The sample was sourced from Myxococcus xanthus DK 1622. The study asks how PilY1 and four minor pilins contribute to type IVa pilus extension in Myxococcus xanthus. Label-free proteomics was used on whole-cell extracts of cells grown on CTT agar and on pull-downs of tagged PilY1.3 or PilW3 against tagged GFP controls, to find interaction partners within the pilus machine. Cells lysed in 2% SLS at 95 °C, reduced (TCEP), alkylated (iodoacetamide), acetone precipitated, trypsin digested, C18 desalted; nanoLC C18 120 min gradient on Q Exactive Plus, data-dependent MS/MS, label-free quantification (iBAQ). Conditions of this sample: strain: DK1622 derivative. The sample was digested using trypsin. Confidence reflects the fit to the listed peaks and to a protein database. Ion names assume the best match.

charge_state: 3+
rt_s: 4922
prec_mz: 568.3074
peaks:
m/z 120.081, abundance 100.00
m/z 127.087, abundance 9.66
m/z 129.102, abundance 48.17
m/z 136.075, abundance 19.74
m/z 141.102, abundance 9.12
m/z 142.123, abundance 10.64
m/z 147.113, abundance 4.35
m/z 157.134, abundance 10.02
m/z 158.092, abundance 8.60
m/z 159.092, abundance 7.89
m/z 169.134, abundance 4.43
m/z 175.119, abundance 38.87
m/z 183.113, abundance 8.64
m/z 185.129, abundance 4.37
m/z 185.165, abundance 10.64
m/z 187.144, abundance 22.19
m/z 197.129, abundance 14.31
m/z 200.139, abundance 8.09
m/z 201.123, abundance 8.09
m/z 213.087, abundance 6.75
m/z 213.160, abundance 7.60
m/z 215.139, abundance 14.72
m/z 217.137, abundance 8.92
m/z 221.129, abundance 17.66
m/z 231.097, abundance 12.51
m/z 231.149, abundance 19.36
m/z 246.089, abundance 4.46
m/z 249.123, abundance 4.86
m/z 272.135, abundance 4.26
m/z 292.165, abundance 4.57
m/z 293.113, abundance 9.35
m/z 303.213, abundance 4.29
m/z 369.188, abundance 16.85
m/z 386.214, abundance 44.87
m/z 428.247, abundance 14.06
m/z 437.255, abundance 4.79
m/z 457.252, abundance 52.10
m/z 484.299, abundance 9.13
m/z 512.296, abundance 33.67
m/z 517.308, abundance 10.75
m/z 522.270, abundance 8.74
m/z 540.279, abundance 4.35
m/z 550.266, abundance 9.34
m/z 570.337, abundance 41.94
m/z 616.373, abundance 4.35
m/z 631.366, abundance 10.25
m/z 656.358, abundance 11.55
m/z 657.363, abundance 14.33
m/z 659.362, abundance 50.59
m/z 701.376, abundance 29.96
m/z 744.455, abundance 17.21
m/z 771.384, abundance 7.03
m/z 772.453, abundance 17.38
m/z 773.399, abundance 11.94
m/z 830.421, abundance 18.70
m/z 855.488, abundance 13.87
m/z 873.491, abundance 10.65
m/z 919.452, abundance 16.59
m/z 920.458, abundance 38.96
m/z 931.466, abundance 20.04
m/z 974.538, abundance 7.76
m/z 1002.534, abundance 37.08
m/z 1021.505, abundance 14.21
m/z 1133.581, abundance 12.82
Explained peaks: 175.12: y1, 386.21: y3, 457.25: y4, 570.34: y5, 701.38: y6, 830.42: y7, 931.47: y8, 221.13: b4^2, 512.30: b5, 659.36: b6, 772.45: b7, 873.49: b8, 437.26: b8^2, 1002.53: b9, 1133.58: b10, 158.09: y1-NH3, 272.14: y2-NH3, 369.19: y3-NH3, 855.49: b8-H2O, 428.25: b8-H2O^2, 484.30: a5, 631.37: a6, 744.46: a7, 974.54: a9, 157.13: internal LA-CO, 185.13: internal LA, 187.14: internal IT-CO, 197.13: internal IT-H2O, 213.09: internal TE-H2O, 215.14: internal IT, 231.10: internal TE, 120.08: imm F
Plausible peptides:
#1 RGVQAFITEMLAPNR, 99%
Monoisotopic mass: 1701.8985 Da
Precursor mass error: +1.1 ppm
Bond coverage: 10 of 14
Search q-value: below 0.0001
Precursor neutral mass: 1701.900 Da
Stretches of unproven order: R1-Q4, P13-N14